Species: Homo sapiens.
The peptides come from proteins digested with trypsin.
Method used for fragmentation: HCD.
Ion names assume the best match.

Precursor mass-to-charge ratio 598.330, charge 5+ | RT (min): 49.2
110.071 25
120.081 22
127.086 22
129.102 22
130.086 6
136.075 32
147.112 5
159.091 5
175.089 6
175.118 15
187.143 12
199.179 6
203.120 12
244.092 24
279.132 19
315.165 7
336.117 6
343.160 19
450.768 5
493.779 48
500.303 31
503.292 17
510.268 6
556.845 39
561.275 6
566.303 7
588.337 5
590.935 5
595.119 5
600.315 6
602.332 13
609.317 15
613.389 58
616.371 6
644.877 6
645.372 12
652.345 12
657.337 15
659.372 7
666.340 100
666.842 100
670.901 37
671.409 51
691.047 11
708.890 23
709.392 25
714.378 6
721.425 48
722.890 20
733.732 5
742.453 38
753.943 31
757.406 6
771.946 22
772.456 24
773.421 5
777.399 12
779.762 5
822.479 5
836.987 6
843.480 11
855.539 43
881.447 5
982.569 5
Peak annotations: 175.118 [y1], 503.292 [y4], 616.371 [y5], 450.768 [y7++], 500.303 [y8++], 556.845 [y9++], 613.389 [y10++], 670.901 [y11++], 721.425 [y12++], 771.946 [y13++], 493.779 [b8++], 609.317 [b11++], 666.340 [b12++], 722.890 [b13++], 881.447 [b16++], 982.569 [y8-NH3], 600.315 [b11-H2O++], 657.337 [b12-H2O++], 714.378 [b13-NH3++], 315.165 [internal SNL], 120.081 [immonium F], 666.842 [b12++ M+1], 671.409 [y11++ M+1]
Ranking:
1) RGIFRQIDSGSNLTTDLIVQRIITNR via the M+1 peak - 0.75
2) RGIFRQIDSGSN(+0.98)LTTDLIVQRIITNR - 0.15
Taxon: Homo sapiens | Measured neutral mass: 2986.614 Da (M+1 peak)